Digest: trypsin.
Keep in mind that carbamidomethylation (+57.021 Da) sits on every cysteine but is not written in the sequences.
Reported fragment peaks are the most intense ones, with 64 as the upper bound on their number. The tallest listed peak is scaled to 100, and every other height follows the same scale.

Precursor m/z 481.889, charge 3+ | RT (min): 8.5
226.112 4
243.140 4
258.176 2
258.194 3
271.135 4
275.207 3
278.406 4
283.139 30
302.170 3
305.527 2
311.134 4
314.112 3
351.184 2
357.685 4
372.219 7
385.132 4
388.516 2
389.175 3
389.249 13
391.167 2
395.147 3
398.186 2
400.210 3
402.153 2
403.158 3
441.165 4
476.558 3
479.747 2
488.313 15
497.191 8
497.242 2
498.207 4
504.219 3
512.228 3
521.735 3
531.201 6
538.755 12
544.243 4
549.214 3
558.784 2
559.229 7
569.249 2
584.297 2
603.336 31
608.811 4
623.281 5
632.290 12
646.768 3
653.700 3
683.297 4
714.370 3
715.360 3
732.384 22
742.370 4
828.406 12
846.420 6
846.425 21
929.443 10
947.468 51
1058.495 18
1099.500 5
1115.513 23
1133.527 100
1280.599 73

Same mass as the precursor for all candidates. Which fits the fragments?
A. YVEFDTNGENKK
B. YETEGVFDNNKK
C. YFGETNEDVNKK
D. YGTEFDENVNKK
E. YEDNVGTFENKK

Option C.

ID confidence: 99%
Fragment assignments: 258.176 y2-NH3 | 275.207 y2 | 283.139 a2 | 302.170 y5²⁺ | 311.134 b2 | 357.685 y6-H2O²⁺ | 372.219 y3-NH3 | 389.249 y3 | 488.313 y4 | 497.191 b4 | 538.755 y9²⁺ | 603.336 y5 | 632.290 y11-NH3²⁺ | 714.370 y6-H2O | 715.360 y6-NH3 | 732.384 y6 | 828.406 y7-H2O | 846.425 y7 | 929.443 y8-H2O | 947.468 y8 | 1058.495 y9-H2O | 1115.513 y10-H2O | 1133.527 y10 | 1280.599 y11